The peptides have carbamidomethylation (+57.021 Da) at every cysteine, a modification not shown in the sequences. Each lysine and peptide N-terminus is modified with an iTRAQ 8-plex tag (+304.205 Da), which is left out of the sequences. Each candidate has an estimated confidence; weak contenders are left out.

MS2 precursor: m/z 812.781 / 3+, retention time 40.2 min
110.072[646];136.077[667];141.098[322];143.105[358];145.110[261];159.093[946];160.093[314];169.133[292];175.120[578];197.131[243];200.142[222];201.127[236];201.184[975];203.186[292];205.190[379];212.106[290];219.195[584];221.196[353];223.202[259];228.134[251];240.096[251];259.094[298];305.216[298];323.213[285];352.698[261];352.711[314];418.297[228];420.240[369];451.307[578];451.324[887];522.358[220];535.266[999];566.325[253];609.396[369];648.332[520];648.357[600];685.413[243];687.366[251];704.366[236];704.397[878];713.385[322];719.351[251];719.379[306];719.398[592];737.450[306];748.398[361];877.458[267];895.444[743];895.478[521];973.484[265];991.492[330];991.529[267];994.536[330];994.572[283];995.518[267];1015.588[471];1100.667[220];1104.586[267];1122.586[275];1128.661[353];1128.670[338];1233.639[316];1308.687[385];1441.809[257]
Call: RQDPTLLWQVFGSATGVTR
Reliability: 90%
Mods: only the fixed ones; Matched intensity: 27%; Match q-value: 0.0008; From protein: VWFA domain-containing protein (CACNA2D2, A0ABI8AS24); Protein positions: 243-261; Residues the ladder does not order: R1-D3, P4-L6, G12-T18
Peaks accounted for: 159.093 = imm. W, 175.120 = y1, 305.216 = intact tag, 352.698 = b3²⁺, 687.366 = b3-NH3, 704.397 = b3, 713.385 = b9-NH3²⁺, 748.398 = y8, 877.458 = y9-H2O, 895.478 = y9, 994.536 = y10, 1015.588 = b6, 1104.586 = y11-H2O, 1122.586 = y11, 1128.670 = b7, 1308.687 = y12

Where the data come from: The sample analysed here came from Felis catus. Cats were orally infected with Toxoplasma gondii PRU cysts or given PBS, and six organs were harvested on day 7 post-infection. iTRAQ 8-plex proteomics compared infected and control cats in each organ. The sample: time: 7 days post-infection. Protease used: trypsin. Measurements were performed with TripleTOF 5600 as the instrument.